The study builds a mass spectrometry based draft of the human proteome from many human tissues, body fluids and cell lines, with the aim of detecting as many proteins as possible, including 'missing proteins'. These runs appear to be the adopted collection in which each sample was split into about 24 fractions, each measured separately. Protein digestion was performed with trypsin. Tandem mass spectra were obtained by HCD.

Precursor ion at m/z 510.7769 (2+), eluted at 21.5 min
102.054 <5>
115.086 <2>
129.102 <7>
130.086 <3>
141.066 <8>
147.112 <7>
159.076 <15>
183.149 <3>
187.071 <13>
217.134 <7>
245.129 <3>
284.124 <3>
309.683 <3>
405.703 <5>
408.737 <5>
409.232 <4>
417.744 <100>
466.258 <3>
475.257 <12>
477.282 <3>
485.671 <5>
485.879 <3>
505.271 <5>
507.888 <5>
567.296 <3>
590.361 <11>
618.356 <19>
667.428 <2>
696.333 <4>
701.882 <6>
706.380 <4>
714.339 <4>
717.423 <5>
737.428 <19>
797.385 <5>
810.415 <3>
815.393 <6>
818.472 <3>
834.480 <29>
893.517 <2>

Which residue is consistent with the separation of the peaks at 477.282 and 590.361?
They sit 113.079 apart, and that matches leucine or isoleucine (L/I) (residue mass 113.084).

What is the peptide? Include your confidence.
ADPFLRSSK (99%)

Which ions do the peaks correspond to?
y1-H2O at 129.102; y1-NH3 at 130.086; y1 at 147.112; a2 at 159.076; b2 at 187.071; int PF-CO at 217.134; int PF at 245.129; b3 at 284.124; y7-H2O 2+ at 408.737; y7-NH3 2+ at 409.232; y7 2+ at 417.744; y8 2+ at 475.257; y4 at 477.282; y5 at 590.361; y6 at 737.428; y7 at 834.480

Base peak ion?
m/z 417.744 corresponds to y7 2+, i.e. the last 7 residues (PFLRSSK), charge 2+.

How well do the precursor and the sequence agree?
The calculated m/z comes out at 510.7773, for an error of -0.7 ppm.